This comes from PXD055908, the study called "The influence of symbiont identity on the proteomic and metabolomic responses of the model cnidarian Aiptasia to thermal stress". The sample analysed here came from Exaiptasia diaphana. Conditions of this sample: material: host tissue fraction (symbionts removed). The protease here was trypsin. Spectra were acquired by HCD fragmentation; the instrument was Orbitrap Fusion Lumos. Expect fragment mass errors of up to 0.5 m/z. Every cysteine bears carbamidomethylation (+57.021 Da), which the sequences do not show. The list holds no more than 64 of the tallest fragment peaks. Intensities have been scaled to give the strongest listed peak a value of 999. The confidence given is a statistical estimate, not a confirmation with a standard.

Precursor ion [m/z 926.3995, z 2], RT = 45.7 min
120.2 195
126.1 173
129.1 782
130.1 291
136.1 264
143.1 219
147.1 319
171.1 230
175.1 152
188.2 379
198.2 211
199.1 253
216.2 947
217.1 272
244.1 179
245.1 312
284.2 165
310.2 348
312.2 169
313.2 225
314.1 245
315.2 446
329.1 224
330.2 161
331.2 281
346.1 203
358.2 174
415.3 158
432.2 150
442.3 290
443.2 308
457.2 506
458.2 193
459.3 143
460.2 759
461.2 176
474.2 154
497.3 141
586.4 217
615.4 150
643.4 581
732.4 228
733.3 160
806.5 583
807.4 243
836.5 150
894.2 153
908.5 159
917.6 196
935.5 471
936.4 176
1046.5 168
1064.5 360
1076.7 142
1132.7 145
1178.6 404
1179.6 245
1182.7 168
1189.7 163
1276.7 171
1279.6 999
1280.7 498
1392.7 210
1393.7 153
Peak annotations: y1 (147.1) | y2 (310.2) | y3 (457.2) | y4 (586.4) | y5 (643.4) | y6 (806.5) | y7 (935.5) | y8 (1064.5) | y9 (1178.6) | y10 (1279.6) | y11 (1392.7) | b2 (216.2) | b3 (331.2) | b4 (460.2) | b9 (1046.5) | y1-H2O (129.1) | b2-H2O (198.2) | b2-NH3 (199.1) | b3-H2O (313.2) | b3-NH3 (314.1) | b4-H2O (442.3) | b4-NH3 (443.2) | a2 (188.2) | a4 (432.2) | Imm-F (120.2) | Imm-Y (136.1) | y3 13C (458.2) | b4 13C (461.2) | y6 13C (807.4) | y7 13C (936.4) | y9 13C (1179.6) | y10 13C (1280.7) | y11 13C (1393.7)
Best match: NTDEITNEEYGEFYK
Match confidence: high, 99%
Molecular formula: C81H114N18O32 | Calculated mass: 1850.7847 Da | Error: -0.1 ppm | Share of listed intensity explained: 67% | Backbone bonds with an ion: 13 of 14 | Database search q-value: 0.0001 | Protein: Histidine kinase/HSP90-like ATPase domain-containing protein (A0A913WZW4) | Protein positions: 292-306 | Precursor neutral mass: 1850.784 Da